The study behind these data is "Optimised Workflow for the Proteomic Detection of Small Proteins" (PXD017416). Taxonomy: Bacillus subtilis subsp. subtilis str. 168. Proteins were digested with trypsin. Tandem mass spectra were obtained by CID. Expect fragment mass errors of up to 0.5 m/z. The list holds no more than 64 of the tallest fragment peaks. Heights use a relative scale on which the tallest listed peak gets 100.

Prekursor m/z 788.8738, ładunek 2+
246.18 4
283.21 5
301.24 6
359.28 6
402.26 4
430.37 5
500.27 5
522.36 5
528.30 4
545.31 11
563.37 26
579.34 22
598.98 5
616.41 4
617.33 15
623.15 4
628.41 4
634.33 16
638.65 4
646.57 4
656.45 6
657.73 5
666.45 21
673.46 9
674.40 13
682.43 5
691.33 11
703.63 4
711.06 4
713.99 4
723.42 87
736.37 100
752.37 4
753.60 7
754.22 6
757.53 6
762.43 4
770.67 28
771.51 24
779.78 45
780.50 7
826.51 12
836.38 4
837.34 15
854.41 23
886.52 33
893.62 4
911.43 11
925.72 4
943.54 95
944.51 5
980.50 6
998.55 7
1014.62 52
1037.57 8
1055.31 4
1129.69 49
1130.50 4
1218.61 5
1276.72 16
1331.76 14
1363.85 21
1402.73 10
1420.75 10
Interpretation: (cam)-VGSFDAGYGSGYLAR
P(correct): 0.70
Neutral mass: 1575.733 Da
Peak identities: {"y_9": 943.54, "y_7": 723.42, "y_10": 1014.62, "y_11": 1129.69, "precursor-18^2+": 779.78, "y_8": 886.52, "b_5": 563.37, "b_8": 854.41, "y_5": 579.34, "y_6": 666.45, "y_13": 1363.85, "y_12": 1276.72, "b_6": 634.33, "b_6-17": 617.33, "b_13": 1331.76, "a_8": 826.51, "b_7": 691.33, "b_5-18": 545.31, "b_9": 911.43, "b_14": 1402.73, "y_14": 1420.75, "b_7-18 or y_13-18^2+": 673.46, "b_11-18": 1037.57, "b_10": 998.55, "b_10-18": 980.50, "b_3": 301.24, "y_3": 359.28, "y_4": 522.36, "y_13^2+": 682.43, "b_3-18": 283.21, "b_12": 1218.61, "y_9 isotope": 944.51, "b_4-18": 430.37, "b_8-18": 836.38, "y_2": 246.18, "y_14^2+": 711.06, "y_11 isotope": 1130.50, "b_6-18": 616.41}